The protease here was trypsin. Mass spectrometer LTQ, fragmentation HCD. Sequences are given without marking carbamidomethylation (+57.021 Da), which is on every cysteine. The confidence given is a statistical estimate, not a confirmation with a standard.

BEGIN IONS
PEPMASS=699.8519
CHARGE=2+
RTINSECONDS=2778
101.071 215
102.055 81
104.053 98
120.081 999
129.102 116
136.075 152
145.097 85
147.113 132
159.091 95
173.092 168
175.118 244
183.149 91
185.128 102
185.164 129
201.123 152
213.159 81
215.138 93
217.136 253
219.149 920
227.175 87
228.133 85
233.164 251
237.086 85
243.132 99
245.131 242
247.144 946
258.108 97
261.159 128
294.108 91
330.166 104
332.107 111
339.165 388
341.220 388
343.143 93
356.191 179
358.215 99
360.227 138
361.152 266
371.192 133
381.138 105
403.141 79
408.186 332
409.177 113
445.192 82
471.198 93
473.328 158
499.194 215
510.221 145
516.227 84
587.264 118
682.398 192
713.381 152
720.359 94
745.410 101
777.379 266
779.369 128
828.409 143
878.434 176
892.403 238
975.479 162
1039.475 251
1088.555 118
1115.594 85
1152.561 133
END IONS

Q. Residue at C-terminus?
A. Lysine [K].

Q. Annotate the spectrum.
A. 147.113 y1; 409.177 y3; 510.221 y4; 720.359 y6; 777.379 y7; 892.403 y8; 1039.475 y9; 1152.561 y10; 247.144 b2; 360.227 b3; 129.102 y1-H2O; 713.381 y7-CH4SO; 828.409 y8-CH4SO; 975.479 y9-CH4SO; 1088.555 y10-CH4SO; 219.149 a2; 104.053 Imm-M; 120.081 Imm-F

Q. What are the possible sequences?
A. FVIFDGPITM[Oxidation]DK - 99%